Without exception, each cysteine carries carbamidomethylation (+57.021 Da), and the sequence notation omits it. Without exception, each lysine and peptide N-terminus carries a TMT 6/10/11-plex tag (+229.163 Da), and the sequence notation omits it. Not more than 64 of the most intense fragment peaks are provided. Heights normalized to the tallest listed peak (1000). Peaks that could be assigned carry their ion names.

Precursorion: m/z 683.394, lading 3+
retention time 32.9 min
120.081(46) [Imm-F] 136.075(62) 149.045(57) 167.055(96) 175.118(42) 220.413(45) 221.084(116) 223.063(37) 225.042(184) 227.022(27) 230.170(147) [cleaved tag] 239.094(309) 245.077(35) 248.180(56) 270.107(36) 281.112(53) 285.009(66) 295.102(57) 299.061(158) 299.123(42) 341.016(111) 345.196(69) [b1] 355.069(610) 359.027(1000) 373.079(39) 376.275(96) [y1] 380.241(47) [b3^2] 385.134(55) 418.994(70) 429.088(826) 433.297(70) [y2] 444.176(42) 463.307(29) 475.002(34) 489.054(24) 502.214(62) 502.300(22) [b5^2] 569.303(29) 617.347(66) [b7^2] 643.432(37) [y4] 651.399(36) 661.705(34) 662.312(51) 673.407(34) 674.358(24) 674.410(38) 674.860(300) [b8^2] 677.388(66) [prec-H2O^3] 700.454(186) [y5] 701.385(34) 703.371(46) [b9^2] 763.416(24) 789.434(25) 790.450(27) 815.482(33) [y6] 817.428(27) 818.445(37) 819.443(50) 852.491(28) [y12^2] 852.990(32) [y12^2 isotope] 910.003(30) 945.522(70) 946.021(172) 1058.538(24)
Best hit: DGKPFTEDGPLGK
ID confidence: 0.99
Formula: C84[13C]12H153N18[15N]3O27
Calculated mass: 2047.1558 Da
Backbone bonds with an ion: 8 of 12

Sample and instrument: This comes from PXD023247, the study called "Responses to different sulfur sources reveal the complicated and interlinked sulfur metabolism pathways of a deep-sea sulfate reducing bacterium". Sample origin: Oceanidesulfovibrio marinus. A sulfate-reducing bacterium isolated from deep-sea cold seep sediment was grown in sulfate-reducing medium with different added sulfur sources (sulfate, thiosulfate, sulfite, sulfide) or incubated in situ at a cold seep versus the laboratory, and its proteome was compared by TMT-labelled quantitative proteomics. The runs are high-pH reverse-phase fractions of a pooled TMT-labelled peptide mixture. Recorded for this sample: run type: fraction series; strain: CS1; material: cells. Enzymatic digestion was performed using trypsin. Fragmentation by HCD; spectra measured on Q Exactive Plus.